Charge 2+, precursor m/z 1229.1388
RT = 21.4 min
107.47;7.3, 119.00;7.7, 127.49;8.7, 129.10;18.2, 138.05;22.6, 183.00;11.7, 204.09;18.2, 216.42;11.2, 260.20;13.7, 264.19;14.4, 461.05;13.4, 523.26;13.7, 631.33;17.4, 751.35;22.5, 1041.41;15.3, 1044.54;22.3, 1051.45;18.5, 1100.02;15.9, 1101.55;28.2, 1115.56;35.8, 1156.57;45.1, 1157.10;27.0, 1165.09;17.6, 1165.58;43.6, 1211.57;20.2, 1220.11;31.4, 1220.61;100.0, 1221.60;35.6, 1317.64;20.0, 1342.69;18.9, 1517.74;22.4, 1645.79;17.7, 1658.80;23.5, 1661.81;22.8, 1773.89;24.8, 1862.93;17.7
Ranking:
- KQISNLQQSISDAEQRGENALK [90%]
Chemical formula: C101H173N33O38
Monoisotopic mass: 2456.2619 Da
Explained intensity: 52%
Bonds covered: 8 of 21
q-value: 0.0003
Source protein: Keratin, type II cytoskeletal 1 (KRT1, P04264)
Order not fixed by the main ion series: Q2-L6, S9-I10, S11-D12, E14-A20, L21-K22
Assigned peaks: y1-18 = 129.10, y2 = 260.20, y9 = 1044.54, y10 = 1115.56, y21-17^2+ = 1156.57, y21^2+ = 1165.09, y21^2+ isotope = 1165.58, parent-18^2+ = 1220.11, parent-17^2+ = 1220.61, y12 = 1317.64, b12 = 1342.69, y14 = 1517.74, y15 = 1645.79, y16 = 1773.89

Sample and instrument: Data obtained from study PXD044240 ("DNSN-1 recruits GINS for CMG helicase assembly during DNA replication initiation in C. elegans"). Origin (species): Caenorhabditis elegans. Conditions of this sample: material: embryo extract; extract: immunoprecipitation of GFP- or TAP-tagged protein. The proteins were cleaved with trypsin. The mass spectrometer used for acquisition was Q Exactive.